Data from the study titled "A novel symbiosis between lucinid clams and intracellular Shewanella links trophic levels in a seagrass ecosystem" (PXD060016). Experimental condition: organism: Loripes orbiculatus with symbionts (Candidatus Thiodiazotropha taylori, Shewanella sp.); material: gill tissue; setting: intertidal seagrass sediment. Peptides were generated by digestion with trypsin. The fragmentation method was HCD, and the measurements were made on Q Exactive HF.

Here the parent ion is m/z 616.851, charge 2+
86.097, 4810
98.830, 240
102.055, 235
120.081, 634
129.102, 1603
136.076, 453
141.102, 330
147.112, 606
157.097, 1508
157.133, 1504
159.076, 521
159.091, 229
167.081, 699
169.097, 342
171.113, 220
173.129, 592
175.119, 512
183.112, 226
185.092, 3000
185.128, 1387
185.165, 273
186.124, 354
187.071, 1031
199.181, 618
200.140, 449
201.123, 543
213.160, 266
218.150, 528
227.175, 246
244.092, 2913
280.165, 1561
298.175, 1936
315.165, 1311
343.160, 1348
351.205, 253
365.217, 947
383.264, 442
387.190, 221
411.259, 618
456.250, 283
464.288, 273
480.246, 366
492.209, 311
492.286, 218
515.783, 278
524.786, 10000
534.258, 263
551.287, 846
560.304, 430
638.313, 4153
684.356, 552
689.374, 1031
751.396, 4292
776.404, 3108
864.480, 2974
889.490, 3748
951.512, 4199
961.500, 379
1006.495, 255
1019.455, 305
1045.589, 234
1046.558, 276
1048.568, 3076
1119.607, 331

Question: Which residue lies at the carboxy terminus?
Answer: K = lysine.

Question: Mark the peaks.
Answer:
* 147.112 = y1
* 218.150 = y2
* 365.217 = y3
* 480.246 = y4
* 638.313 = y6
* 751.396 = y7
* 864.480 = y8
* 951.512 = y9
* 1048.568 = y10
* 524.786 = y10++
* 1119.607 = y11
* 560.304 = y11++
* 185.128 = b2
* 129.102 = y1-H2O
* 200.140 = y2-H2O
* 201.123 = y2-NH3
* 534.258 = y5-NH3
* 515.783 = y10-H2O++
* 351.205 = b4-H2O
* 464.288 = b5-H2O
* 157.133 = a2
* 141.102 = int AP-CO
* 157.097 = int PS-CO
* 159.076 = int SA
* 167.081 = int PS-H2O
* 169.097 = int AP
* 185.092 = int PS
* 187.071 = int AD
* 199.181 = int IL-CO
* 227.175 = int IL
* 280.165 = int PSI-H2O
* 298.175 = int PSI
* 411.259 = int PSIL
* 86.097 = immonium L/I
* 120.081 = immonium F

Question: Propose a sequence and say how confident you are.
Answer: IAPSILSADFAK (very high, 99%)

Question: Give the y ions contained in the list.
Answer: y1, y2, y3, y4, y6, y7, y8, y9, y10 and y11.